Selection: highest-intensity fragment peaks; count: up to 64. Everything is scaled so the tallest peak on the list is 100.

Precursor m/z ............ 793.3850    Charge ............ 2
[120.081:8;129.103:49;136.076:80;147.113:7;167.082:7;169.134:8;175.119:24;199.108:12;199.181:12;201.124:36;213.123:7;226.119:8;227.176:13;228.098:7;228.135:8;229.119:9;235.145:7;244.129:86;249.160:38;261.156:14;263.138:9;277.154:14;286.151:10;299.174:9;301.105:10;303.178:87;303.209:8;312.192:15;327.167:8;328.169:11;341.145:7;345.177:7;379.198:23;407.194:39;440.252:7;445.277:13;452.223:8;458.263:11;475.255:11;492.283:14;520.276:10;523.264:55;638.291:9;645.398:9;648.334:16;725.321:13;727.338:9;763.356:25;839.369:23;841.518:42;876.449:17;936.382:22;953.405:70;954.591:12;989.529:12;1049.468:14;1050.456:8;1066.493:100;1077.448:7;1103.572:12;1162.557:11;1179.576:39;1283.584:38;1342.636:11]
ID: SGVYILNNSDAYNR
Confidence in the match: very strong
Modifications: none | Molecular formula: C68H104N20O24 | Theoretical neutral mass: 1584.7532 Da | Error: +1.4 ppm | Explained intensity: 57% | Bonds covered: 10 of 13 | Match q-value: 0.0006 | Neutral mass: 1584.755 Da
Matched peaks:
* 136.076 = Imm-Y
* 175.119 = y1
* 199.181 = IL-CO internal
* 226.119 = b3-H2O
* 227.176 = IL internal
* 228.135 = LN internal
* 235.145 = VY-CO internal
* 244.129 = b3
* 249.160 = YI-CO internal
* 263.138 = VY internal
* 277.154 = YI internal
* 379.198 = a4
* 407.194 = b4
* 452.223 = y3
* 492.283 = a5
* 520.276 = b5
* 523.264 = y4
* 638.291 = y5
* 725.321 = y6
* 839.369 = y7
* 936.382 = y8-NH3
* 953.405 = y8
* 1049.468 = y9-NH3
* 1066.493 = y9
* 1162.557 = y10-NH3
* 1179.576 = y10
* 1342.636 = y11

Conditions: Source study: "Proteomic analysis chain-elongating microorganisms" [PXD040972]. Cell pellets lysed by bead beating in TEAB/NaDOC/B-PER, TCA precipitation, reduction, alkylation, trypsin digestion, HLB SPE; nanoLC C18 (EASY-nLC 1200) with Q Exactive Plus Orbitrap, DDA top 10, label-free quantification. Experimental condition: organism: Clostridium kluyveri-dominated enrichment culture; material: cell pellet; medium: mineral medium. The protein sample was treated with trypsin for digestion. Peptides were fragmented with HCD.